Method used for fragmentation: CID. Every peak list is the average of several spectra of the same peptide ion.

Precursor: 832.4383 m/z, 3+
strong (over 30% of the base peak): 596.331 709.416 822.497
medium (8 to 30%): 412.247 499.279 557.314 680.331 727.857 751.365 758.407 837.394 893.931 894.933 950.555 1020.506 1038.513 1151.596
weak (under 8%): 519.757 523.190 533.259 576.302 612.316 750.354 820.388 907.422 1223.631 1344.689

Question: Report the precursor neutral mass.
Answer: The expression (m/z − 1.00728) × 3 evaluates to 2494.293 Da.

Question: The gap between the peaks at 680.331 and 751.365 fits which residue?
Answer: They sit 71.034 apart, and that matches alanine (A) (residue mass 71.037).

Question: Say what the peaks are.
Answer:
m/z 412.247: y4
m/z 499.279: y5
m/z 596.331: y6
m/z 709.416: y7
m/z 822.497: y8
m/z 950.555: y9
m/z 557.314: y10^2
m/z 1344.689: y12
m/z 533.259: b6
m/z 680.331: b7
m/z 751.365: b8
m/z 1038.513: b11
m/z 1151.596: b12
m/z 820.388: b9-H2O
m/z 907.422: b10-H2O
m/z 1020.506: b11-H2O
m/z 523.190: int(AC(cam)YQ)

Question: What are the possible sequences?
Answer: VTGAFGFASSLIAC(cam)YQLLPSPPAK
ID confidence: high, 99%